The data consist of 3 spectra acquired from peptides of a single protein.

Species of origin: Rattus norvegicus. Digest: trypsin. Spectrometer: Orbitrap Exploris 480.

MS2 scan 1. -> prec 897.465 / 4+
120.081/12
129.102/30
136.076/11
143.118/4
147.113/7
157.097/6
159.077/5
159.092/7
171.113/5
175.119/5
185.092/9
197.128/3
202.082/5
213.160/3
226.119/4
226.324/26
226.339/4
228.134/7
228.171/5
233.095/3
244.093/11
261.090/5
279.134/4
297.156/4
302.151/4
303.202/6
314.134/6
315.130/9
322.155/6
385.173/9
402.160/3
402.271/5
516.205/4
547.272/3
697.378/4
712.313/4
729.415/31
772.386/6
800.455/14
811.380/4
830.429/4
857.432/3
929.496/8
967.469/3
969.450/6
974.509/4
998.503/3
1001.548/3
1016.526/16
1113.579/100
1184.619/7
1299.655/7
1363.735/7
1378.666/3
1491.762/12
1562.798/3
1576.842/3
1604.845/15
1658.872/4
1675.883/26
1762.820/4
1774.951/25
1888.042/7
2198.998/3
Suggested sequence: VKAFNNKGDGPYSLIAVINSAQDAPSEAPTEVGVK 99%
Explained peaks:
120.081/12 [immonium F]
129.102/30 [y1-H2O]
136.076/11 [immonium Y]
143.118/4 [int AV-CO]
147.113/7 [y1]
157.097/6 [int VG]
159.077/5 [int SA]
159.092/7 [unassigned]
171.113/5 [int AV]
175.119/5 [unassigned]
185.092/9 [int PS]
197.128/3 [unassigned]
202.082/5 [int NS]
213.160/3 [int VI]
226.119/4 [unassigned]
226.324/26 [unassigned]
226.339/4 [unassigned]
228.134/7 [int IN]
228.171/5 [b2]
233.095/3 [unassigned]
244.093/11 [int QD]
261.090/5 [unassigned]
279.134/4 [unassigned]
297.156/4 [unassigned]
302.151/4 [unassigned]
303.202/6 [y3]
314.134/6 [int PSE]
315.130/9 [int AQD]
322.155/6 [unassigned]
385.173/9 [int APSE]
402.160/3 [int SAQD]
402.271/5 [y4]
516.205/4 [unassigned]
547.272/3 [unassigned]
697.378/4 [unassigned]
712.313/4 [unassigned]
729.415/31 [y7]
772.386/6 [unassigned]
800.455/14 [y8]
811.380/4 [unassigned]
830.429/4 [unassigned]
857.432/3 [unassigned]
929.496/8 [y9]
967.469/3 [unassigned]
969.450/6 [unassigned]
974.509/4 [b9]
998.503/3 [unassigned]
1001.548/3 [b19++]
1016.526/16 [y10]
1113.579/100 [y11]
1184.619/7 [y12]
1299.655/7 [y13]
1363.735/7 [unassigned]
1378.666/3 [b13]
1491.762/12 [b14]
1562.798/3 [unassigned]
1576.842/3 [a15]
1604.845/15 [b15]
1658.872/4 [unassigned]
1675.883/26 [b16]
1762.820/4 [unassigned]
1774.951/25 [b17]
1888.042/7 [b18]
2198.998/3 [unassigned]

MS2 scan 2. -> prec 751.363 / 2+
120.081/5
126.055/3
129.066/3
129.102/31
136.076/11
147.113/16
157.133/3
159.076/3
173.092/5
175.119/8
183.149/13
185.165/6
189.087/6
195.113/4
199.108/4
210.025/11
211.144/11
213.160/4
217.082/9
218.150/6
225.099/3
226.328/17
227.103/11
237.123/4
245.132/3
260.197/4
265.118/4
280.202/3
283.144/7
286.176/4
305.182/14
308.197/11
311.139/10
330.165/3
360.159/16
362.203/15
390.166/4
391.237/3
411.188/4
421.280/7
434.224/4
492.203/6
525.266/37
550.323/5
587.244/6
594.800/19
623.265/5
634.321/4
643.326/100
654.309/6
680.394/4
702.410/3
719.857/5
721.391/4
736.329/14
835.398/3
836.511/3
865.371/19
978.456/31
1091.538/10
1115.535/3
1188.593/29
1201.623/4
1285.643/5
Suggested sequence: TDPPIIEGNMESAK 99%
Explained peaks:
120.081/5 [unassigned]
126.055/3 [unassigned]
129.066/3 [unassigned]
129.102/31 [y1-H2O]
136.076/11 [unassigned]
147.113/16 [y1]
157.133/3 [unassigned]
159.076/3 [int SA]
173.092/5 [unassigned]
175.119/8 [unassigned]
183.149/13 [int PI-CO]
185.165/6 [unassigned]
189.087/6 [a2]
195.113/4 [int PP]
199.108/4 [unassigned]
210.025/11 [unassigned]
211.144/11 [int PI]
213.160/4 [unassigned]
217.082/9 [b2]
218.150/6 [y2]
225.099/3 [unassigned]
226.328/17 [unassigned]
227.103/11 [unassigned]
237.123/4 [unassigned]
245.132/3 [unassigned]
260.197/4 [unassigned]
265.118/4 [unassigned]
280.202/3 [unassigned]
283.144/7 [unassigned]
286.176/4 [unassigned]
305.182/14 [y3]
308.197/11 [int PPI]
311.139/10 [unassigned]
330.165/3 [unassigned]
360.159/16 [y7-NH3++]
362.203/15 [unassigned]
390.166/4 [unassigned]
391.237/3 [unassigned]
411.188/4 [b4]
421.280/7 [int PPII]
434.224/4 [y4]
492.203/6 [unassigned]
525.266/37 [unassigned]
550.323/5 [int PPIIE]
587.244/6 [unassigned]
594.800/19 [y11++]
623.265/5 [unassigned]
634.321/4 [y12-H2O++]
643.326/100 [y12++]
654.309/6 [unassigned]
680.394/4 [unassigned]
702.410/3 [unassigned]
719.857/5 [unassigned]
721.391/4 [unassigned]
736.329/14 [y7]
835.398/3 [unassigned]
836.511/3 [unassigned]
865.371/19 [y8]
978.456/31 [y9]
1091.538/10 [y10]
1115.535/3 [unassigned]
1188.593/29 [y11]
1201.623/4 [unassigned]
1285.643/5 [y12]

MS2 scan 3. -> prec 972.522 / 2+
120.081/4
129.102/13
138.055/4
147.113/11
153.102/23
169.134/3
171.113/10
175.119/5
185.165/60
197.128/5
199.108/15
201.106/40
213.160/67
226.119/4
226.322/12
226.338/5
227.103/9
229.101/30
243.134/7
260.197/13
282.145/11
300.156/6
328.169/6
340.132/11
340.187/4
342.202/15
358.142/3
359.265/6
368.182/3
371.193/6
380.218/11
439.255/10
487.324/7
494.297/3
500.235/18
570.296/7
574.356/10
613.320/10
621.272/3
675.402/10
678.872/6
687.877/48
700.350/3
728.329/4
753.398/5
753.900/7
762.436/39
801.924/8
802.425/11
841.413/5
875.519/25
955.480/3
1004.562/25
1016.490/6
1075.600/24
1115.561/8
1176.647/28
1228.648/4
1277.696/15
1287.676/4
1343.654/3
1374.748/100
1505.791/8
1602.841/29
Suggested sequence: VLEPMPTTAEISTSGAVLK 99%
Explained peaks:
120.081/4 [unassigned]
129.102/13 [y1-H2O]
138.055/4 [unassigned]
147.113/11 [y1]
153.102/23 [unassigned]
169.134/3 [unassigned]
171.113/10 [int AV]
175.119/5 [unassigned]
185.165/60 [a2]
197.128/5 [unassigned]
199.108/15 [int PT]
201.106/40 [int PM-CO]
213.160/67 [b2]
226.119/4 [unassigned]
226.322/12 [unassigned]
226.338/5 [unassigned]
227.103/9 [int EP]
229.101/30 [int PM]
243.134/7 [int LE]
260.197/13 [y2]
282.145/11 [int PTT-H2O]
300.156/6 [int PTT]
328.169/6 [unassigned]
340.132/11 [int EPM-H2O]
340.187/4 [int LEP]
342.202/15 [b3]
358.142/3 [int EPM]
359.265/6 [y3]
368.182/3 [unassigned]
371.193/6 [int PTTA]
380.218/11 [unassigned]
439.255/10 [b4]
487.324/7 [y5]
494.297/3 [unassigned]
500.235/18 [int PTTAE]
570.296/7 [b5]
574.356/10 [y6]
613.320/10 [int PTTAEI]
621.272/3 [unassigned]
675.402/10 [y7]
678.872/6 [y14-H2O++]
687.877/48 [y14++]
700.350/3 [unassigned]
728.329/4 [unassigned]
753.398/5 [y15++]
753.900/7 [y15++ iso1]
762.436/39 [y8]
801.924/8 [y16++]
802.425/11 [y16++ iso1]
841.413/5 [unassigned]
875.519/25 [y9]
955.480/3 [unassigned]
1004.562/25 [y10]
1016.490/6 [unassigned]
1075.600/24 [y11]
1115.561/8 [unassigned]
1176.647/28 [y12]
1228.648/4 [unassigned]
1277.696/15 [y13]
1287.676/4 [unassigned]
1343.654/3 [unassigned]
1374.748/100 [y14]
1505.791/8 [y15]
1602.841/29 [y16]

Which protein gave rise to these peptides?
Contactin-1 (Cntn1, Q63198).

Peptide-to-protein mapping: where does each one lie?
VLEPMPTTAEISTSGAVLK (278-296), TDPPIIEGNMESAK (656-669), VKAFNNKGDGPYSLIAVINSAQDAPSEAPTEVGVK (786-820).

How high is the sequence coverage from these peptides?
The covered part amounts to 68 of 1021 residues (7%).